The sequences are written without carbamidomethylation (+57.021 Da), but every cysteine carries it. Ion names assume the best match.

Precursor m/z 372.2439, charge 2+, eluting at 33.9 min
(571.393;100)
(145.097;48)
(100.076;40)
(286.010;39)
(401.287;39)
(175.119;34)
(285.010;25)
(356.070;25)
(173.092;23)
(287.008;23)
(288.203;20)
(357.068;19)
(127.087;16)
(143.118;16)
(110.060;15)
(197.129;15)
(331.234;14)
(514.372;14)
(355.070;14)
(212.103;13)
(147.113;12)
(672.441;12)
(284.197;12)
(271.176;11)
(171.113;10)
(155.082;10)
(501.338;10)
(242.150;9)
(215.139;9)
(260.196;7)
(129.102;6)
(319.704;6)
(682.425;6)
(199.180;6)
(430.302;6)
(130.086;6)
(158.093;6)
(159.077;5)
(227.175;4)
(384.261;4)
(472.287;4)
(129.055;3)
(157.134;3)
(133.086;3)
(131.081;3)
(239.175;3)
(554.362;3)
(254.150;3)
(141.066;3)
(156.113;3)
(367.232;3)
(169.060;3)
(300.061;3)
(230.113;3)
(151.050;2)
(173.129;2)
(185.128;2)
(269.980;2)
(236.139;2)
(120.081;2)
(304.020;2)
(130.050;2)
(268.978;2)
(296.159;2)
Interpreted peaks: 175.12: y1 +R, 288.20: y2 +L, 401.29: y3 +L, 514.37: y4 +L, 571.39: y5 +G, 672.44: y6 +T, 173.09: b2 +AT, 230.11: b3 +G, 158.09: y1-17, 271.18: y2-17, 384.26: y3-17, 554.36: y5-17, 155.08: b2-18, 212.10: b3-18, 145.10: a2, 131.08: TG-28 internal, 141.07: TG-18 internal, 143.12: GL-28 internal, 159.08: TG internal, 171.11: GL internal, 199.18: LL-28 internal, 227.18: LL internal, 284.20: GLL internal
First choice: ATGLLLR (almost certain)
PTMs: none | Formula: C33H62N10O9 | Calculated monoisotopic mass: 742.4701 Da | Mass error: +4.2 ppm | Cleavages seen: 6 of 6 | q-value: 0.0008 | Precursor neutral mass: 742.473 Da

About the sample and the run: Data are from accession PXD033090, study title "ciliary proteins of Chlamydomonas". Species sampled: Chlamydomonas reinhardtii. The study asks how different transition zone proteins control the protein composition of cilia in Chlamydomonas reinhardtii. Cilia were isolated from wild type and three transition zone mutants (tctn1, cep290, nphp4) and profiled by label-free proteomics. Recorded for this sample: strain: 21gr (CC-1690, mt+); genotype: wild type; material: cilia. The protease here was trypsin. The mass spectrometer used was Q Exactive HF, with HCD as the fragmentation method.